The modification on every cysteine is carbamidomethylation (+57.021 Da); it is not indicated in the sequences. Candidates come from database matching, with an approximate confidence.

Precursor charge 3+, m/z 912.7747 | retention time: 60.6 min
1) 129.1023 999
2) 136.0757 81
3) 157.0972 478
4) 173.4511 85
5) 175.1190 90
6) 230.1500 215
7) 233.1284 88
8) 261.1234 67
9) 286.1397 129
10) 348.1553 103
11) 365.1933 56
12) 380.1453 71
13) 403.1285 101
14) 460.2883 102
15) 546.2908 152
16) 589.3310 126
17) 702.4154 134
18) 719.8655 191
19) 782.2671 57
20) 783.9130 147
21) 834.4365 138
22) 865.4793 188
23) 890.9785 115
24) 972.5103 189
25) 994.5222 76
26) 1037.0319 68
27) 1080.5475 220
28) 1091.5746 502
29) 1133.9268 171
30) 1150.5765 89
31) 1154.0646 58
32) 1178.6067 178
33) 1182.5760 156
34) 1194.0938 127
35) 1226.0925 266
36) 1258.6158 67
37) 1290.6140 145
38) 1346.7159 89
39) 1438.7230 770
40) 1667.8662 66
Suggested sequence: GVESGM[Oxidation]SEYITKPYSPEYLESVVR (99%)
Calculated mass: 2735.3000 Da
Measured neutral mass: 2735.302 Da
Order not shown by the fragments: G1-V2, P13-Y14, S21-V23
Peak labels: a2+ = 129.1023, y12+ = 1438.7230, y9+ = 1091.5746, b2+ = 157.0972, y21++ = 1226.0925, y18++ = 1080.5475, internal TK = 230.1500, y12++ = 719.8655, y16++ = 972.5103, y7+ = 865.4793, y10+ = 1178.6067, y20++ = 1182.5760, y9++ = 546.2908, y13++ = 783.9130, y22++ = 1290.6140, y14++ = 834.4365, y6+ = 702.4154, b3+ = 286.1397, y21-CH4SO++ = 1194.0938, y5+ = 589.3310, y15++ = 890.9785, internal PYS = 348.1553, y4+ = 460.2883, y1+ = 175.1190, y20-CH4SO++ = 1150.5765, internal PY-CO = 233.1284, Y immonium = 136.0757, y8+ = 994.5222, internal SEY = 380.1453, y17++ = 1037.0319, y22-CH4SO++ = 1258.6158, internal PY = 261.1234, y14+ = 1667.8662, y19++ = 1154.0646

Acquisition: Species in the dataset: Sulfurospirillum multivorans and Sulfurospirillum cavolei NBRC 109482. Sample details: material: cells; extract: crude extract, short SDS gel cleanup. Digestion protease: trypsin. Note that the data were acquired on Orbitrap Fusion with HCD fragmentation.